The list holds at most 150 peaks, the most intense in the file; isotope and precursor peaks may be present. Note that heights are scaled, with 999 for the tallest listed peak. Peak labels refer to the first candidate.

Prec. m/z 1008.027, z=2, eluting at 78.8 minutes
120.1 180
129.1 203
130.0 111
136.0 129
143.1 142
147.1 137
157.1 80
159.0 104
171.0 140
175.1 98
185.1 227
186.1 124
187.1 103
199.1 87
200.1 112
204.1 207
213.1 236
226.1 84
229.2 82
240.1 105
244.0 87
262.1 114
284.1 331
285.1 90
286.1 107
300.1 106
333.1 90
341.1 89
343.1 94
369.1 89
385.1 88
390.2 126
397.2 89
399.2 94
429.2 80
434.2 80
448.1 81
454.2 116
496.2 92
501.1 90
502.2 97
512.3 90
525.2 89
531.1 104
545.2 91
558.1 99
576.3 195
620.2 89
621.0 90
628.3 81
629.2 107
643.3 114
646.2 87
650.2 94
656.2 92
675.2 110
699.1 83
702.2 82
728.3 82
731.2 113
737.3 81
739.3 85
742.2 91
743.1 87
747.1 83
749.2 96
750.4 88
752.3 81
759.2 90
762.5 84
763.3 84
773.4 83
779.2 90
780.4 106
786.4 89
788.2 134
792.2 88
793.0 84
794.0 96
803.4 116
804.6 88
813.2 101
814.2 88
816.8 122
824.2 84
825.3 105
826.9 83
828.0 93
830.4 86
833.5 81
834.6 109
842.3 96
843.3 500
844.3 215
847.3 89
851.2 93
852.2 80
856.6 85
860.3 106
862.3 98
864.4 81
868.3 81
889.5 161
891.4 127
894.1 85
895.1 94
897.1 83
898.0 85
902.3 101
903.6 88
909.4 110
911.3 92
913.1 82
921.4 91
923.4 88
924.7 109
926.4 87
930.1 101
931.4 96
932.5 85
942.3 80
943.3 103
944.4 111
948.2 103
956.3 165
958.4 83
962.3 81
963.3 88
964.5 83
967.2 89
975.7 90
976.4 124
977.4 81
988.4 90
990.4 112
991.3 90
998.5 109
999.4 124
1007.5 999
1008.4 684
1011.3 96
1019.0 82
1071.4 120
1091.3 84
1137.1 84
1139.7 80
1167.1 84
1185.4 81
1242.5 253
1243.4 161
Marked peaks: 147.1 = y1 +K; 390.2 = y4 +AAT; 576.3 = y5 +E(+57.02); 675.2 = y6 +V; 843.3 = y8 +PA; 956.3 = y9 +L; 1242.5 = y12 +GND; 213.1 = b2 +LV; 284.1 = b3 +A; 397.2 = b4 +I; 512.3 = b5 +D; 773.4 = b7 +NF; 830.4 = b8 +G; 944.4 = b9 +N; 129.1 = y1-H2O; 728.3 = y7-H2O; 825.3 = y8-H2O; 926.4 = b9-H2O; 185.1 = a2; 120.1 = Imm-F; 844.3 = y8 13C; 1243.4 = y12 13C
Putative peptide: LVAIDNFGNDLPAVE(+57.02)AATK (good, 90%)
Mods: carbamidomethylation on E15 | Explained intensity: 21% | Measured neutral mass: 2014.039 Da

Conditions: Sampled organism(s): Exaiptasia diaphana. Conditions of this sample: material: host tissue fraction (symbionts removed). Proteolytic enzyme: trypsin. Setup: Orbitrap Fusion Lumos, HCD. Fragment masses are of low resolution, good to about 0.5 m/z.